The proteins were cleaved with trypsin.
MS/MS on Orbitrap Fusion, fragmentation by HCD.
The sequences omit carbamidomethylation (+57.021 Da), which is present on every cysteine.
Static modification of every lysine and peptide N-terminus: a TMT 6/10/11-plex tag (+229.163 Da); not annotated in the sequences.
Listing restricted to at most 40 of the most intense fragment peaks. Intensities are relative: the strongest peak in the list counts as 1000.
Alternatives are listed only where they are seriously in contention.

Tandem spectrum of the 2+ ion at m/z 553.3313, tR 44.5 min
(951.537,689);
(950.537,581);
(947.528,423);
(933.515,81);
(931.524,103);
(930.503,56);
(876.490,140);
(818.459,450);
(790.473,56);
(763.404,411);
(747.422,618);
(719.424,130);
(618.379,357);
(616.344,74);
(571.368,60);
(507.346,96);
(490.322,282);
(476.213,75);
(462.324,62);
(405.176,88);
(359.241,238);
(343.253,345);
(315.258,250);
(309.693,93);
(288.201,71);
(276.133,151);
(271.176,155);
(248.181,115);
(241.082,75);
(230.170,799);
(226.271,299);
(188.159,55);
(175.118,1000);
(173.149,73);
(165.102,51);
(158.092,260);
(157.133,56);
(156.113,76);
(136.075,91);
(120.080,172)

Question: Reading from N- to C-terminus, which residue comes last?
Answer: R, that is, arginine.

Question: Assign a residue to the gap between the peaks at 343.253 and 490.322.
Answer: Spacing 147.069 -> phenylalanine (F), residue mass 147.068.

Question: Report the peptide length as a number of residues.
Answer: It contains 7 residues.

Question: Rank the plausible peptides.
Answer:
1) IFQEALR | 0.99

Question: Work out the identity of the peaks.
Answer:
175.118: y1
288.201: y2
359.241: y3
616.344: y5
763.404: y6
343.253: b1
490.322: b2
618.379: b3
747.422: b4
818.459: b5
158.092: y1-NH3
271.176: y2-NH3
315.258: a1
462.324: a2
719.424: a4
276.133: FQ internal
405.176: FQE internal
476.213: FQEA internal
120.080: F immonium
230.170: whole tag

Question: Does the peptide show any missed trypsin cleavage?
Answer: Missed sites: 0.